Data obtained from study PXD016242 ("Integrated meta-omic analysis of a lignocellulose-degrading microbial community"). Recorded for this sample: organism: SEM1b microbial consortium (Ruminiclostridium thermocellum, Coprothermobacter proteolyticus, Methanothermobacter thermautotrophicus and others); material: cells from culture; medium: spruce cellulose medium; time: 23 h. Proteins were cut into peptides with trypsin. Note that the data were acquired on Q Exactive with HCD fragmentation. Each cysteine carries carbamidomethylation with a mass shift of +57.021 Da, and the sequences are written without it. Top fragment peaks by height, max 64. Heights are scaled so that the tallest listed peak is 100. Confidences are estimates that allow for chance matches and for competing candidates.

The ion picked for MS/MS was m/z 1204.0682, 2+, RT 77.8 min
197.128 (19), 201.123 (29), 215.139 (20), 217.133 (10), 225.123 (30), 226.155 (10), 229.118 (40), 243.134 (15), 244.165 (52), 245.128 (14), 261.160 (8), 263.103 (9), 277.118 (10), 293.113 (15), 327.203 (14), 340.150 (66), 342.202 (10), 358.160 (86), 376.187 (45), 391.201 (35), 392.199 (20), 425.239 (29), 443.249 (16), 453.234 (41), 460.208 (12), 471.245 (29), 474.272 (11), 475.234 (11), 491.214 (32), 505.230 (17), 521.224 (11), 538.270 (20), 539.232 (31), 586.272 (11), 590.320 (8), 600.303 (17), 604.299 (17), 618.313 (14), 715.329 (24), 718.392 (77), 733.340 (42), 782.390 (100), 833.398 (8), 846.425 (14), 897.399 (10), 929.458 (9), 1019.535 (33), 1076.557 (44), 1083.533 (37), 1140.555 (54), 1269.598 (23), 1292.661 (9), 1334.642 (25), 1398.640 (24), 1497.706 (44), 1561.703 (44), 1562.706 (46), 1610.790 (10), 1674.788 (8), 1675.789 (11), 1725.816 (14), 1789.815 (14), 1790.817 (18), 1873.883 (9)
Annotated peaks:
mz,ion
244.165,y2 +PK
391.201,y3 +M(+15.99)
538.270,y4 +F
782.390,y6 +PF
929.458,y7 +F
1083.533,y9 +PG
1140.555,y10 +G
1269.598,y11 +E
1398.640,y12 +E
1561.703,y13 +Y
1674.788,y14 +I
1789.815,y15 +D
243.134,b2 +EL
358.160,b3 +D
471.245,b4 +L
618.313,b5 +F
733.340,b6 +D
846.425,b7 +I
226.155,y2-H2O
327.203,y3-CH4SO
474.272,y4-CH4SO
718.392,y6-CH4SO
1019.535,y9-CH4SO
1076.557,y10-CH4SO
1334.642,y12-CH4SO
1497.706,y13-CH4SO
1610.790,y14-CH4SO
1725.816,y15-CH4SO
225.123,b2-H2O
340.150,b3-H2O
453.234,b4-H2O
600.303,b5-H2O
715.329,b6-H2O
215.139,a2
443.249,a4
590.320,a5
201.123,int LD-CO
217.133,int FP-CO
229.118,int LD
245.128,int FP
261.160,int LF
263.103,int FD
293.113,int YE
342.202,int LDL
376.187,int DLF
392.199,int FPF
491.214,int DLFD
521.224,int DIYE
539.232,int PFFM(+15.99)
1562.706,y13 iso1
1675.789,y14 iso1
1790.817,y15 iso1
Suggested sequence: ELDLFDIYEEGPGFPFFM(+15.99)PK
Confidence: 0.99
Share of listed intensity explained: 90%; Backbone bonds with an ion: 15 of 19; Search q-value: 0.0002; Source protein: Threonine--tRNA ligase (thrS, A3DET1); Precursor neutral mass: 2406.122 Da; Order not shown by the fragments: E1-L2, P12-G13, P15-F16, P19-K20